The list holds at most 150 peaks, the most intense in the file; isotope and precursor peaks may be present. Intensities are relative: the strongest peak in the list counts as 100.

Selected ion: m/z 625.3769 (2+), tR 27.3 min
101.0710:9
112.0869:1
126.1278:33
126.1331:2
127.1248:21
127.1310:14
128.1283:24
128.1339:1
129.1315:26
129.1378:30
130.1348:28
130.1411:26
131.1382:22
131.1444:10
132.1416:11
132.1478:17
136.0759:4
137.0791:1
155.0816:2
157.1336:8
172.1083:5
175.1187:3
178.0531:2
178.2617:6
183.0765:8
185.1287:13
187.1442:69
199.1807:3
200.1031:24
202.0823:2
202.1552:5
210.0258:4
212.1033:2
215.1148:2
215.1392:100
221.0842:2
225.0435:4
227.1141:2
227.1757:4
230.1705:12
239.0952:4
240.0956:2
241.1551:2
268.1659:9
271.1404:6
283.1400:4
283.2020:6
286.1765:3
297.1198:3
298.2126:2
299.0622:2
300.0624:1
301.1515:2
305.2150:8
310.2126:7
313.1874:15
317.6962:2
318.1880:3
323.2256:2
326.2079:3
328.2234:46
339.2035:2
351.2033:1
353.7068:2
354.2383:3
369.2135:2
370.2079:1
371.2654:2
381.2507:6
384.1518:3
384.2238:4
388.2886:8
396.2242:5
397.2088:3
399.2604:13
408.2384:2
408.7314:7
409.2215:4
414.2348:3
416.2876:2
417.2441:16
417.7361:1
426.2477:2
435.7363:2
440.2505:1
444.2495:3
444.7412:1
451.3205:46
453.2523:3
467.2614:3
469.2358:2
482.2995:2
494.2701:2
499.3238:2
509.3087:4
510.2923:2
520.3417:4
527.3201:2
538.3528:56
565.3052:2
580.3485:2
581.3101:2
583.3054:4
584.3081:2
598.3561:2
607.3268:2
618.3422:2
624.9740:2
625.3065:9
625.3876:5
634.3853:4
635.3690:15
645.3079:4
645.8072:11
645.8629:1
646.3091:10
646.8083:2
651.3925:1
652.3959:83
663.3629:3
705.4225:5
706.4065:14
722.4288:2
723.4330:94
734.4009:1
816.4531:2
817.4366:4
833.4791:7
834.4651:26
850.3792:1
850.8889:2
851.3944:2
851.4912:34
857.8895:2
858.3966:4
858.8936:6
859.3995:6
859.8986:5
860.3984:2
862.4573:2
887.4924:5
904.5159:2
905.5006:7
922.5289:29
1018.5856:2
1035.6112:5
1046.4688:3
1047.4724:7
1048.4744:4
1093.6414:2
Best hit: TLLAQANSK[TMTpro] (near certain)
Modified residues: a TMTpro tag on K9
Mass error: +2.4 ppm
Share of listed intensity explained: 78%
Backbone bonds with an ion: 7 of 8
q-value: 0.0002
Protein match: Laminin subunit beta-1 (Lamb1, P02469)
Order not shown by the fragments: T1-L2
Annotation: {"451.3205": "y1", "538.3528": "y2", "652.3959": "y3", "723.4330": "y4", "851.4912": "y5", "426.2477": "y5(2+)", "922.5289": "y6", "1035.6112": "y7", "215.1392": "b2", "328.2234": "b3", "399.2604": "b4", "527.3201": "b5", "598.3561": "b6", "520.3417": "y2-H2O", "634.3853": "y3-H2O", "635.3690": "y3-NH3", "705.4225": "y4-H2O", "706.4065": "y4-NH3", "353.7068": "y4-NH3(2+)", "833.4791": "y5-H2O", "834.4651": "y5-NH3", "417.2441": "y5-H2O(2+)", "417.7361": "y5-NH3(2+)", "904.5159": "y6-H2O", "905.5006": "y6-NH3", "453.2523": "y6-NH3(2+)", "1018.5856": "y7-NH3", "310.2126": "b3-H2O", "381.2507": "b4-H2O", "509.3087": "b5-H2O", "510.2923": "b5-NH3", "580.3485": "b6-H2O", "187.1442": "a2", "371.2654": "a4", "499.3238": "a5", "157.1336": "int(LA-CO)", "172.1083": "int(AQ-CO)", "185.1287": "int(LA)", "199.1807": "int(LL-CO)", "200.1031": "int(AQ)", "202.0823": "int(NS)", "227.1757": "int(LL)", "271.1404": "int(AQA)", "298.2126": "int(LLA)", "313.1874": "int(LAQ)", "384.2238": "int(LAQA)", "101.0710": "immonium Q", "305.2150": "whole tag", "126.1278": "reporter ion", "126.1331": "reporter ion", "127.1248": "reporter ion", "127.1310": "reporter ion", "128.1283": "reporter ion", "128.1339": "reporter ion", "129.1315": "reporter ion", "129.1378": "reporter ion", "130.1348": "reporter ion", "130.1411": "reporter ion", "131.1382": "reporter ion", "131.1444": "reporter ion", "132.1416": "reporter ion", "132.1478": "reporter ion"}

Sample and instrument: Sample species: Mus musculus. Sample details: material: heart. Proteolysis: trypsin. The instrument was Orbitrap Fusion Lumos, and the fragmentation method was HCD.